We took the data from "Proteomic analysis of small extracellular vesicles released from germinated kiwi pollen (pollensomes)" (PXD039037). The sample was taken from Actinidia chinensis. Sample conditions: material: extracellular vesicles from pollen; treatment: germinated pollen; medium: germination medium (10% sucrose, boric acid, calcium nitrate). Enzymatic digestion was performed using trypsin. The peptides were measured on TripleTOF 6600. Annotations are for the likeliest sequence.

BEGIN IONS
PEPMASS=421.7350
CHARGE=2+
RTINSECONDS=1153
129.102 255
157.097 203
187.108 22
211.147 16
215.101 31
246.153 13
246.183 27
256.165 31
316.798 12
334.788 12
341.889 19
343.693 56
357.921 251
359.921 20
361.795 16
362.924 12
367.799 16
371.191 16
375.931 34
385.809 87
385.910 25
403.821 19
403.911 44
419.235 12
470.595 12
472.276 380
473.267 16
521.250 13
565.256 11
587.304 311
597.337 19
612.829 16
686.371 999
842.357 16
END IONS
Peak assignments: a2+ 129.102, b2+ 157.097, internal VD-CO 187.108, internal VD 215.101, y2+ 246.183, b3+ 256.165, y6++ 343.693, b4+ 371.191, y4+ 472.276, y5+ 587.304, y6+ 686.371
Peptide matches:
#1 GVVDPEVK, 98%
Modified residues: none
Bond coverage: 4 of 7